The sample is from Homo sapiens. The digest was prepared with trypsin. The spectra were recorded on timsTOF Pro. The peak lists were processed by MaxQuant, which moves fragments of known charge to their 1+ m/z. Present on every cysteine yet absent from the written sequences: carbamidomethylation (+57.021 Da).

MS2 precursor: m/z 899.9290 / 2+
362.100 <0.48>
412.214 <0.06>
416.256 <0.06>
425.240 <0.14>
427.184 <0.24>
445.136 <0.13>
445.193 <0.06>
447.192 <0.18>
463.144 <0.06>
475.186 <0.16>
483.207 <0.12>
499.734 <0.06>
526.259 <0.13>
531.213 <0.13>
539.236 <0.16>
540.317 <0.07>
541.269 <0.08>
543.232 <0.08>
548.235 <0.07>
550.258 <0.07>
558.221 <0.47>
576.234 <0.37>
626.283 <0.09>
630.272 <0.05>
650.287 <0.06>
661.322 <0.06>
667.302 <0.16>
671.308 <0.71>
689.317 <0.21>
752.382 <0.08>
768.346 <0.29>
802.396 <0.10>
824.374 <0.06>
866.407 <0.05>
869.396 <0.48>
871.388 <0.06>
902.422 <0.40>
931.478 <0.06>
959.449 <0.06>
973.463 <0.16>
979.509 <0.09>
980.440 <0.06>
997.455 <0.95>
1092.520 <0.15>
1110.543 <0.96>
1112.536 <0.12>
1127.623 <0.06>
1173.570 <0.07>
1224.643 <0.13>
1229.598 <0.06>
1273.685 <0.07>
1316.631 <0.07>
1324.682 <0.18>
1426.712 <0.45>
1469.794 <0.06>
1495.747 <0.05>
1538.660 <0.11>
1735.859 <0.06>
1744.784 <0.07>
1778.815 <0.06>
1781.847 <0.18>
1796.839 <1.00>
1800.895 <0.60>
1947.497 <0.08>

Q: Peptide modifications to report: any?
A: Reportable modification: yes; deamidation on N2.

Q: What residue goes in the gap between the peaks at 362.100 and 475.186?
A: Gap 113.086: leucine or isoleucine (L/I), residue mass 113.084.

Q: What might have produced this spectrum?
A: MN[+0.9840]DLTIIQTTQGFCR (0.95)

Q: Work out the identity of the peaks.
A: {"539.236": "y4", "667.302": "y5", "768.346": "y6", "869.396": "y7", "997.455": "y8", "1110.543": "y9", "1324.682": "y11", "362.100": "b3", "475.186": "b4", "576.234": "b5", "689.317": "b6", "802.396": "b7", "980.440": "y8-NH3", "1092.520": "y9-H2O", "558.221": "b5-H2O", "671.308": "b6-H2O", "447.192": "a4", "661.322": "a6", "445.193": "internal N[+0.9840]DLT"}

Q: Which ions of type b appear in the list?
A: b3, b4, b5, b6 and b7.

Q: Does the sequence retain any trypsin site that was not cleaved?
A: Zero.

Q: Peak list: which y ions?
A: y4, y5, y6, y7, y8, y9 and y11.